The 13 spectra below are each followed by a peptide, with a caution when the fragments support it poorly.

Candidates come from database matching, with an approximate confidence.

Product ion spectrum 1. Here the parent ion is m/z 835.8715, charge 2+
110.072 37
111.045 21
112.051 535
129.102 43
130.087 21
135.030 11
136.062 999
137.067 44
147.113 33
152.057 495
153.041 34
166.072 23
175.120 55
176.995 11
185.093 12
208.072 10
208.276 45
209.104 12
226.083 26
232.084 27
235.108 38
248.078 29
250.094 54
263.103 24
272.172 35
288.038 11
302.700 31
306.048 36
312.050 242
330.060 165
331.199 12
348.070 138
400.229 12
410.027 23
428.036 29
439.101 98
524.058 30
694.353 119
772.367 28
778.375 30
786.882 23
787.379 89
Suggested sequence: unassigned

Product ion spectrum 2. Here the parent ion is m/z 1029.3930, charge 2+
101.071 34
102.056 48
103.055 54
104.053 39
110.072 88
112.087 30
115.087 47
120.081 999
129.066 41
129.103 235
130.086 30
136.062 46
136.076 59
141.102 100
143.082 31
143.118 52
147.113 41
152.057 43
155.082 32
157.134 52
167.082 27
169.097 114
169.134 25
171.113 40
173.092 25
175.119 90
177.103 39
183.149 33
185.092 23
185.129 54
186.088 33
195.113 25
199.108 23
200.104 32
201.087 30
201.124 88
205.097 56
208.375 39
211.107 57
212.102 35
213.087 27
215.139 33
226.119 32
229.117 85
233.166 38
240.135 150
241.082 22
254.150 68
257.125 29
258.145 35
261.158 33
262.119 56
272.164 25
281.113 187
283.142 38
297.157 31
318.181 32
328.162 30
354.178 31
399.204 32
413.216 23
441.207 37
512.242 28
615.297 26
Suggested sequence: none found

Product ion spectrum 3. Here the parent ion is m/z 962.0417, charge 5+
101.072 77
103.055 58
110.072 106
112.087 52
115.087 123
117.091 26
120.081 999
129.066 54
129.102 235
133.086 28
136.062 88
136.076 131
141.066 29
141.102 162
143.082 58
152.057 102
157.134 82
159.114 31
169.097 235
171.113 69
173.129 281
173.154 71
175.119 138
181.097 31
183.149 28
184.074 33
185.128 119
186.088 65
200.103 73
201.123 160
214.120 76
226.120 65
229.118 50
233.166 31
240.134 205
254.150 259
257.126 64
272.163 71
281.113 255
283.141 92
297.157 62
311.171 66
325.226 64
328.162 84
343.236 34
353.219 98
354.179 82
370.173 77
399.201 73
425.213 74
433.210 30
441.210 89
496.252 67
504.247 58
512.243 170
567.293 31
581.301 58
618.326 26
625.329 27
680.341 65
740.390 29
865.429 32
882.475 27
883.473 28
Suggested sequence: not identified

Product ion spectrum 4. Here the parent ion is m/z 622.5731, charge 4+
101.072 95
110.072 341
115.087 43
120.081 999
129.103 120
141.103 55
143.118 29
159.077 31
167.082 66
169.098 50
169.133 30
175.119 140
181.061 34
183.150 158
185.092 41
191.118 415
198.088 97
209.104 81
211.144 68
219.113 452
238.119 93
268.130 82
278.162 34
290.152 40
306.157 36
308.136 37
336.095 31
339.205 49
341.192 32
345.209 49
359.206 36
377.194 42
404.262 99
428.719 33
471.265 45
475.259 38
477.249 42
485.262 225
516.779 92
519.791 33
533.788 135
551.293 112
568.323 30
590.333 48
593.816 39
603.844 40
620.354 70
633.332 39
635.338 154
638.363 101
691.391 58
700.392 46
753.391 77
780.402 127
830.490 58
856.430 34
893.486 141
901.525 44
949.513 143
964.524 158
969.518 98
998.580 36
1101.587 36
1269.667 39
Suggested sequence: no reliable match

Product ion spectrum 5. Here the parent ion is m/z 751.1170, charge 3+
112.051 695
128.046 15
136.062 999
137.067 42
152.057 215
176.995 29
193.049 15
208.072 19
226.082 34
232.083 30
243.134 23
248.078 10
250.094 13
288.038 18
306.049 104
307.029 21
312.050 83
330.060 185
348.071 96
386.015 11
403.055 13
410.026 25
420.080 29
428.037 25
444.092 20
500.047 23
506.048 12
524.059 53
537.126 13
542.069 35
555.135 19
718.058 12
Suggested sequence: unidentified

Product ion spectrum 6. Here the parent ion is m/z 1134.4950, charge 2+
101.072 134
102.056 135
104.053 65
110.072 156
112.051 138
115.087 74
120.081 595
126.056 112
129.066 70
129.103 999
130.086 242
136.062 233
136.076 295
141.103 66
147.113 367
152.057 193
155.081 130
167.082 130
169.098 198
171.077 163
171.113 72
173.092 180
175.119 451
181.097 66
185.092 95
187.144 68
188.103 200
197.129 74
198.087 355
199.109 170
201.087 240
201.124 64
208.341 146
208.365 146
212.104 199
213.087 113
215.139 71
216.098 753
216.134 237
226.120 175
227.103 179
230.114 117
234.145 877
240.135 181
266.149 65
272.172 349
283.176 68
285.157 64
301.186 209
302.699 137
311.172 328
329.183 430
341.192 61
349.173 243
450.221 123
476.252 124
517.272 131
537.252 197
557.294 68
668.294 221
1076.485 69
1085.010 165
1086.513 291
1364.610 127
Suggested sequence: no reliable match

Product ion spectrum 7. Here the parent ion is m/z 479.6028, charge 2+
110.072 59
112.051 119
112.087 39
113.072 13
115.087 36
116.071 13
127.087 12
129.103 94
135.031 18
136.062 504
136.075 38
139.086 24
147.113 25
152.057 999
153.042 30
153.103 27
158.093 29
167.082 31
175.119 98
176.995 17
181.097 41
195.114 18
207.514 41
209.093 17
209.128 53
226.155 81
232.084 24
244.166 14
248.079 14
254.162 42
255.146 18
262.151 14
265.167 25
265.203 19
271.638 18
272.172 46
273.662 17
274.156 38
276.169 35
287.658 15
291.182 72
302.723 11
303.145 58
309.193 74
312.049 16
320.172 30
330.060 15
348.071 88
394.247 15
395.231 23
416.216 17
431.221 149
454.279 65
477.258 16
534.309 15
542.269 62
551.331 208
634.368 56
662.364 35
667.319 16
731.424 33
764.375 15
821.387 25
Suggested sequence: unassigned

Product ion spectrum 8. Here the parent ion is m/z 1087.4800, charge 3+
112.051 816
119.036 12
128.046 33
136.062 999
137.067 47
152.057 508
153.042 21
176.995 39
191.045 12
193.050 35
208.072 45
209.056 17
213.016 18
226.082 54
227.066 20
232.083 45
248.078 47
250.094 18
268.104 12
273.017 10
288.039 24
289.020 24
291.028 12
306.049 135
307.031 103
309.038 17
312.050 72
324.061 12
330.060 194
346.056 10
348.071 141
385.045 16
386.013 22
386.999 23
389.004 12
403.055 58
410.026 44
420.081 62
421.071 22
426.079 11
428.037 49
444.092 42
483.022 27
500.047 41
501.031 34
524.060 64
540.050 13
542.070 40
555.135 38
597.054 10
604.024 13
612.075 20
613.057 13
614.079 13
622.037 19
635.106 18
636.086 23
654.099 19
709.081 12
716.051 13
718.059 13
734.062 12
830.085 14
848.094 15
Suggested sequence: not identified

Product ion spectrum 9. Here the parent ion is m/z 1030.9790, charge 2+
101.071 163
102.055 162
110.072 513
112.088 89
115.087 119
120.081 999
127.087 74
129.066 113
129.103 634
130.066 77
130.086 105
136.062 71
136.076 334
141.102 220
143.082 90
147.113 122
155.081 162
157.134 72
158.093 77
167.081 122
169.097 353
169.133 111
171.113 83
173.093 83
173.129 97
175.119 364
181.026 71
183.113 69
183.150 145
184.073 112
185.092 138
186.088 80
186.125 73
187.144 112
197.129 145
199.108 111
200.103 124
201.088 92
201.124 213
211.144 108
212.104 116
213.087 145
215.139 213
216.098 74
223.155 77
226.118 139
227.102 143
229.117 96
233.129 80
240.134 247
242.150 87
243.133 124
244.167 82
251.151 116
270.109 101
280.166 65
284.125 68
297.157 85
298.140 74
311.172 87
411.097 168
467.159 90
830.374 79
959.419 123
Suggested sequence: not identified

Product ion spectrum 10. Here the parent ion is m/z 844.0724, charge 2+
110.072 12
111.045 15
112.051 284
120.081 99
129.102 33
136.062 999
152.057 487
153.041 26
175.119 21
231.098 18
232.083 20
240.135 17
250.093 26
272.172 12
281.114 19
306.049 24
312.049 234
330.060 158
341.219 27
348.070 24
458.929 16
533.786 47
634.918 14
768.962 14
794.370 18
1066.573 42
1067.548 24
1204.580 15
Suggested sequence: no confident match

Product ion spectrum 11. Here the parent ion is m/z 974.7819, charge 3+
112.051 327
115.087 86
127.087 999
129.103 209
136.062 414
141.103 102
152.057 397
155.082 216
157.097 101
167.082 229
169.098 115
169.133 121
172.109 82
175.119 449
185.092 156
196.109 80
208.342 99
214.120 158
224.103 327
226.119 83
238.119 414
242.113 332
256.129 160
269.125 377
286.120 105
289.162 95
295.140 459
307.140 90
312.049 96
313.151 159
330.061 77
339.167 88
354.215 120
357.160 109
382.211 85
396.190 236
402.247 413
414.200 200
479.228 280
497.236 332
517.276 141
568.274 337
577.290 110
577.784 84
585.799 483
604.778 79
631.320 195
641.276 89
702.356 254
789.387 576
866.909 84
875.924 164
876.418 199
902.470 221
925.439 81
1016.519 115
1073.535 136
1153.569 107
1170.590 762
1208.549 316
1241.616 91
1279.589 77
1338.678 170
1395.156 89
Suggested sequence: unassigned

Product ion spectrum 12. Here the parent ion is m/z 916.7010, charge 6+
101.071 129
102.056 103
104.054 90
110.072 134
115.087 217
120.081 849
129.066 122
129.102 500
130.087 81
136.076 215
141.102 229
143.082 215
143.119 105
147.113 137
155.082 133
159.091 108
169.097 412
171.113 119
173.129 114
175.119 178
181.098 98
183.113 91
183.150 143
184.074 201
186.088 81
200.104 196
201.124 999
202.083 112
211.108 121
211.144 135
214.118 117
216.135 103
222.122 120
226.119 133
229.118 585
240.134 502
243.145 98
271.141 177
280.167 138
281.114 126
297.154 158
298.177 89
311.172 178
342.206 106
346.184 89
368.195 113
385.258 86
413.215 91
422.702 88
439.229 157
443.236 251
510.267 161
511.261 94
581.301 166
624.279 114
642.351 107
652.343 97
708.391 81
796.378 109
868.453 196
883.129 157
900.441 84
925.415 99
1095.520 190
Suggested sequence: no peptide assigned

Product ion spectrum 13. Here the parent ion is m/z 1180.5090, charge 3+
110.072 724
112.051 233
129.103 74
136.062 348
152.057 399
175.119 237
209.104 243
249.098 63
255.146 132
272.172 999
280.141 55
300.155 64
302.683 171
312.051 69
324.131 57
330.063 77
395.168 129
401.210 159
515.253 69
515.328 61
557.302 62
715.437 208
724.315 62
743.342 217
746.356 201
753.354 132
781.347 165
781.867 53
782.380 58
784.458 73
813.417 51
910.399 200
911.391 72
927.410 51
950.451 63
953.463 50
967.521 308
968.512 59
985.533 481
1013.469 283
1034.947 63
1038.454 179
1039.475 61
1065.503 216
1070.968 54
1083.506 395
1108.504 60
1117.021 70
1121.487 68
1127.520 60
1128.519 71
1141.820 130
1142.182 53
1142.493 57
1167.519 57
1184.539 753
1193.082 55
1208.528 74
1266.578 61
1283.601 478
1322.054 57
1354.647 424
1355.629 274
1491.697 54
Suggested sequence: no confident match

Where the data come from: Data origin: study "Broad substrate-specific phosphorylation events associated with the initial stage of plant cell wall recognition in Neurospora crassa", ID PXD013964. The sample derives from Neurospora crassa. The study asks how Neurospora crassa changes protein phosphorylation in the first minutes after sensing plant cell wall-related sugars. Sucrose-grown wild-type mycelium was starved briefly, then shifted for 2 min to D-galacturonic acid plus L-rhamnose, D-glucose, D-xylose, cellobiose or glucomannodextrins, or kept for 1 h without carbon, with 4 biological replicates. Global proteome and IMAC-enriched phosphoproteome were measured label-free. Digestion was done with trypsin. The mass spectrometer used for acquisition was Q Exactive.